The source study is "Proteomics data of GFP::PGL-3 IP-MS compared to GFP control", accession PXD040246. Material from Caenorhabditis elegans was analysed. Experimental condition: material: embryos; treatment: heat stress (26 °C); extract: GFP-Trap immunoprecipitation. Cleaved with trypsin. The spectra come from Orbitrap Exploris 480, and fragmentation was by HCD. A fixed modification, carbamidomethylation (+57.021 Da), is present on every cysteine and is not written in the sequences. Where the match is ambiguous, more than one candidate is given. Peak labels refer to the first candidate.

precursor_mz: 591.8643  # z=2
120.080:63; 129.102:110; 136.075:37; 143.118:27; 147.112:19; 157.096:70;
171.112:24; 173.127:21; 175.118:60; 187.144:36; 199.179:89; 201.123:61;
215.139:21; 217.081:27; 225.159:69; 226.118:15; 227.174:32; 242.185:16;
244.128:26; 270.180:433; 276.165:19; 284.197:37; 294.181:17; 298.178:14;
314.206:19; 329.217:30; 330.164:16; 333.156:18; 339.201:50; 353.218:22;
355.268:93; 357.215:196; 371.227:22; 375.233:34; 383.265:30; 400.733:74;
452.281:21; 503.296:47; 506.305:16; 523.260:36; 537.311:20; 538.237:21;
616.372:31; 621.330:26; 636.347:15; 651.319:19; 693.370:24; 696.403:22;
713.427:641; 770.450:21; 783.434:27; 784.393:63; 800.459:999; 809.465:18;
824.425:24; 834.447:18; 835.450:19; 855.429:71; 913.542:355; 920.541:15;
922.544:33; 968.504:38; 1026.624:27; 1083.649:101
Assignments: 175.118 = y1, 276.165 = y2, 375.233 = y3, 503.296 = y4, 616.372 = y5, 713.427 = y6, 357.215 = y6++, 800.459 = y7, 400.733 = y7++, 913.542 = y8, 1026.624 = y9, 1083.649 = y10, 157.096 = b2, 270.180 = b3, 383.265 = b4, 696.403 = y6-NH3, 783.434 = y7-NH3, 452.281 = b5-H2O, 129.102 = a2, 242.185 = a3, 355.268 = a4, 143.118 = int. GL-CO, 171.112 = int. GL, 173.127 = int. IS-CO, 199.179 = int. LI-CO, 201.123 = int. IS, 227.174 = int. LI, 284.197 = int. GLI, 314.206 = int. LIS, 339.201 = int. PIQ, 371.227 = int. GLIS
Top hit: VGLISPIQVTR
Assignment confidence: confident
PTMs: none
Error: +0.7 ppm
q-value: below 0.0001
Protein: Delta-like protein (dsl-6, O45602)
Observed mass: 1181.714 Da